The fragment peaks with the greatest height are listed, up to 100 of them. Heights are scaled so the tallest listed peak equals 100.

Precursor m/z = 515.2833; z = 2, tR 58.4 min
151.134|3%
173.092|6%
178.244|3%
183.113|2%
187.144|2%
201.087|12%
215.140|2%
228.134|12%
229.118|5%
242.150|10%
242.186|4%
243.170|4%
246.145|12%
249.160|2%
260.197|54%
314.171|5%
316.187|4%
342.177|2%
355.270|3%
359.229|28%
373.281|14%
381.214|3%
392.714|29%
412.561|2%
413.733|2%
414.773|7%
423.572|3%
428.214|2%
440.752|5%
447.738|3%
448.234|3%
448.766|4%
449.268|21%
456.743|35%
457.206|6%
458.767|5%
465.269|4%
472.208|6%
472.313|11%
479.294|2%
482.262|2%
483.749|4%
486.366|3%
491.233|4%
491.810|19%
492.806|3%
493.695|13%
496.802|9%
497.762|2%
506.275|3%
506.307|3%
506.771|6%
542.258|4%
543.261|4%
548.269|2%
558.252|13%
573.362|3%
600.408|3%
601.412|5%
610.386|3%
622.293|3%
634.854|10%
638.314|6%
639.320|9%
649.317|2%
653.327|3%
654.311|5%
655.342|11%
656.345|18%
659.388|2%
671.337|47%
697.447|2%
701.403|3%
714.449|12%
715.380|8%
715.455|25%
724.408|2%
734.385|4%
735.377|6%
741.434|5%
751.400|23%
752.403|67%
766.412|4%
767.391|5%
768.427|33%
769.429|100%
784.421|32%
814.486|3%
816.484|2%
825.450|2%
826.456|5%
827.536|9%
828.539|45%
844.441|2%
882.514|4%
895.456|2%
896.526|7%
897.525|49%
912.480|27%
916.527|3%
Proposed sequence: VQNDTLLQV (99%)
Theoretical neutral mass: 1028.5502 Da
Precursor error: +1.8 ppm
Bonds covered: 7 of 8
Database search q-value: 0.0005
Observed mass: 1028.552 Da
Peaks accounted for:
- y2, 246.145
- y3, 359.229
- y4, 472.313
- y5, 573.362
- b2, 228.134
- b3, 342.177
- b4, 457.206
- b5, 558.252
- b6, 671.337
- b7, 784.421
- b8, 912.480
- y2-NH3, 229.118
- b6-H2O, 653.327
- b6-NH3, 654.311
- b7-H2O, 766.412
- b7-NH3, 767.391
- b8-NH3, 895.456
- parent-H2O²⁺, 506.275
- parent-NH3²⁺, 506.771
Probable second peptide in the scan: AEINNIIKI, 2+, precursor 514.31. Ions: b2 201.087, y2 260.197, b3 314.171, y3 373.281, b4 428.214, y4 486.366, b5 542.258, y5 600.408, b6 655.342, y6 714.449, b7 768.427, y7 827.536, b8 896.526

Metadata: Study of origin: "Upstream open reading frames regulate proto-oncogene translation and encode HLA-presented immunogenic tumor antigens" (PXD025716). organism=Homo sapiens. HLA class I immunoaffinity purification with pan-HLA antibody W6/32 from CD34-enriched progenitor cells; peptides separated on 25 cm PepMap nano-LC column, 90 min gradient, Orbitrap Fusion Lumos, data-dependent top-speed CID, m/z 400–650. Recorded for this sample: material: CD34-enriched hematopoietic progenitor cells from mobilized blood; clinical group: benign (no hematological malignancy); extract: HLA class I peptides (W6/32 immunoaffinity); method: nano-LC-MS/MS, Orbitrap Fusion Lumos, CID, positive. Digestion enzyme: none used. Spectra were acquired by CID fragmentation.